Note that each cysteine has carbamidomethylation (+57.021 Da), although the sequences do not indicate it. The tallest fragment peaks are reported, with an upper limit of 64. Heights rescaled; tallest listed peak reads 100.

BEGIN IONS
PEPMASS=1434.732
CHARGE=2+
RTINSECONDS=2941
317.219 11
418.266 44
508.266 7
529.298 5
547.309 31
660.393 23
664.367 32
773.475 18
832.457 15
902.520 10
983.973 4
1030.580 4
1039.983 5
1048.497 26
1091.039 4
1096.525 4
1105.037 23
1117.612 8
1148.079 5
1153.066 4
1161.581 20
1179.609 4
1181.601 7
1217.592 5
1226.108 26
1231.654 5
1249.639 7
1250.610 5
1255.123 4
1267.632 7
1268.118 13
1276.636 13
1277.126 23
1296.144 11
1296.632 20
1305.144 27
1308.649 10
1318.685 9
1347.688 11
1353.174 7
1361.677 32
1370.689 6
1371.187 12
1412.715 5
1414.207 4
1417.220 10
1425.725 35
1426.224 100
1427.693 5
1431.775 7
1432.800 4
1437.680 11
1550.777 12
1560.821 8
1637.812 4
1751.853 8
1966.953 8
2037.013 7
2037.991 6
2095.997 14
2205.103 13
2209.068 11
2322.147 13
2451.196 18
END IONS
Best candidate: WAIHRPAPSYEELSNSQELLETGIK
Est. probability: 98%
Mods: none
Molecular formula: C128H198N34O41
Calculated monoisotopic mass: 2867.4454 Da
Intensity explained: 91%
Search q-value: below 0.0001
Protein's organism: Photorhabdus laumondii
Labelled peaks:
y(3)+	317.219
y(4)+	418.266
b(4)+	508.266
y(5)-H2O+	529.298
y(5)+	547.309
y(6)+	660.393
b(5)+	664.367
y(7)+	773.475
b(7)+	832.457
y(8)+	902.520
b(17)++	983.973
y(9)+	1030.580
b(18)-NH3++	1039.983
b(18)++	1048.497
b(19)-NH3++	1096.525
b(19)++	1105.037
y(10)+	1117.612
b(20)-NH3++	1153.066
b(20)++	1161.581
b(10)+	1179.609
b(21)-NH3++	1217.592
b(21)++	1226.108
y(11)+	1231.654
y(22)++	1249.639
b(22)-H2O++	1267.632
b(22)-NH3++	1268.118
b(22)++	1276.636
b(22)++ 13C	1277.126
b(23)-H2O++	1296.144
b(23)-NH3++	1296.632
b(23)++	1305.144
b(11)+	1308.649
y(12)+	1318.685
b(24)-NH3++	1353.174
b(24)++	1361.677
precursor-H2O++	1425.725
precursor-NH3++	1426.224
y(13)+	1431.775
y(13)+ 13C	1432.800
b(12)+	1437.680
b(13)+	1550.777
y(14)+	1560.821
b(14)+	1637.812
b(15)+	1751.853
b(17)+	1966.953
y(18)+	2037.013
y(18)+ 13C	2037.991
b(18)+	2095.997
y(20)+	2205.103
b(19)+	2209.068
b(20)+	2322.147
b(21)+	2451.196

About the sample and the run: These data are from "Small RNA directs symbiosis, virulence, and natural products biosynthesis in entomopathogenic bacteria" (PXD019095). organism=Photorhabdus laumondii. Digestion of the proteins employed trypsin. Note that the instrument was Q Exactive.